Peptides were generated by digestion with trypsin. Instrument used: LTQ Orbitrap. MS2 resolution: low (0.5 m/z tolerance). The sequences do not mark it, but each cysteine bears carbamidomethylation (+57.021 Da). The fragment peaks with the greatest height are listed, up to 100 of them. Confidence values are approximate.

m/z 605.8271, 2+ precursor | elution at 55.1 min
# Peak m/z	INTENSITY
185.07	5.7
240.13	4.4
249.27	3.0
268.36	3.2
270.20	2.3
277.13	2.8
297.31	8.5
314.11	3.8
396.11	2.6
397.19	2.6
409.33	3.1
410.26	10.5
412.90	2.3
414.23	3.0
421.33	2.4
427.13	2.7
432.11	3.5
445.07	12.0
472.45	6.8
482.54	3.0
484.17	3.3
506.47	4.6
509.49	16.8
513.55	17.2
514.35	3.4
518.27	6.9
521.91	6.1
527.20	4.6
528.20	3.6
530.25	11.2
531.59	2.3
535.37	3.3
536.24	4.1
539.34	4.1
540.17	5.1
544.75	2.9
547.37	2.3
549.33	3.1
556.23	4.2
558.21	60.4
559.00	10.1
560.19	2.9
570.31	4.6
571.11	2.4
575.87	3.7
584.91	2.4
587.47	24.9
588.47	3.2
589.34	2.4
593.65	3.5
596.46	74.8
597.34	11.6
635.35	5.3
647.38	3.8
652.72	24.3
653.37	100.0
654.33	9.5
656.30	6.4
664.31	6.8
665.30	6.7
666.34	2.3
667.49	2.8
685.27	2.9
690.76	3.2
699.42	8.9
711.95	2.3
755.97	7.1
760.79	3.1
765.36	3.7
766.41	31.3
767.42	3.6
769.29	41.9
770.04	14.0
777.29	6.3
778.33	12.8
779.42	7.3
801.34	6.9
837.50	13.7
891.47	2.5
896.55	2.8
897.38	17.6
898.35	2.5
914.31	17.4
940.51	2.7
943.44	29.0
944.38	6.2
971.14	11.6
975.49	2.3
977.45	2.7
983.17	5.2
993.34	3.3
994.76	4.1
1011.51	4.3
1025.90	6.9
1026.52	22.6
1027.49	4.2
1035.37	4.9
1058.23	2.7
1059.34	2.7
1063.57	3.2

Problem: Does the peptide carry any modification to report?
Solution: Yes, the following: a heavy SILAC label on K12.

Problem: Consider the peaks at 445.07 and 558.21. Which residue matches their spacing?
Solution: gap=113.14; residue=leucine or isoleucine (L/I); residue mass=113.08

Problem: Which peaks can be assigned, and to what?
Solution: 240.13 = y2, 297.31 = y3, 410.26 = y4, 539.34 = y5, 596.46 = y6, 653.37 = y7, 766.41 = y8, 897.38 = y9, 1026.52 = y10, 185.07 = b2, 314.11 = b3, 445.07 = b4, 558.21 = b5, 801.34 = b8, 914.31 = b9, 635.35 = y7-H2O, 427.13 = b4-H2O, 540.17 = b5-H2O, 530.25 = a5, 943.44 = a10, 597.34 = y6 iso1, 767.42 = y8 iso1, 898.35 = y9 iso1, 1027.49 = y10 iso1

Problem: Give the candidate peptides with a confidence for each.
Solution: AIEMLGGELGSK(+6) (very high)

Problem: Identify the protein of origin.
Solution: Fumarate hydratase, mitochondrial (Fh, P97807), residues 158 to 169.